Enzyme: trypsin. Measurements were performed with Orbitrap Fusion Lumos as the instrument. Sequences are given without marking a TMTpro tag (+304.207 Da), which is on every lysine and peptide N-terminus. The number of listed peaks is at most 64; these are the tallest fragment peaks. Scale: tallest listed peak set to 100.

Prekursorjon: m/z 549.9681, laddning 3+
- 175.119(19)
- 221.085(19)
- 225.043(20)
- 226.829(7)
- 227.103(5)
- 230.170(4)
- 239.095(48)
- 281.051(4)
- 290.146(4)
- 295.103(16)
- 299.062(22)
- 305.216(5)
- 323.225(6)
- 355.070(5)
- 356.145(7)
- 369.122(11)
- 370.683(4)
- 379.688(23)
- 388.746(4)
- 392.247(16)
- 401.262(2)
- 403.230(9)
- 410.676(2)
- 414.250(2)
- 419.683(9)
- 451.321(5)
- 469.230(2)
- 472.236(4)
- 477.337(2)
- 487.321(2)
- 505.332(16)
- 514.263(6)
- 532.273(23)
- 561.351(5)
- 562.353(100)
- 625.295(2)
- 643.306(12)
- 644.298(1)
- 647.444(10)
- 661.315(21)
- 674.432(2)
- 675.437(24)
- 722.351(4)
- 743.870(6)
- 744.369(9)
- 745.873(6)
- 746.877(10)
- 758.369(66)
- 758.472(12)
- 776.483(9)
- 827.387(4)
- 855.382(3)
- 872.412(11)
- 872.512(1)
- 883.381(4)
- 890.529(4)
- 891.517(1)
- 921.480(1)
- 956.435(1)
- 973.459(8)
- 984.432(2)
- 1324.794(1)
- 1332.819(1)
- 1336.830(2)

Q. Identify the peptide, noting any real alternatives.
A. SLGITNPEEIDR - 0.99

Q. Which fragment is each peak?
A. y1 = 175.119 | y2 = 290.146 | y3 = 403.230 | y4 = 532.273 | y5 = 661.315 | y6 = 758.369 | y6^2 = 379.688 | y7 = 872.412 | y8 = 973.459 | b1 = 392.247 | b2 = 505.332 | b3 = 562.353 | b4 = 675.437 | b5 = 776.483 | b6 = 890.529 | y4-18 = 514.263 | y5-18 = 643.306 | y6-18^2 = 370.683 | y7-17 = 855.382 | y8-17 = 956.435 | b2-18 = 487.321 | b5-18 = 758.472 | b6-18 = 872.512 | a2 = 477.337 | a4 = 647.444 | int. PE = 227.103 | int. PEE = 356.145 | int. PEEI = 469.230 | whole tag = 305.216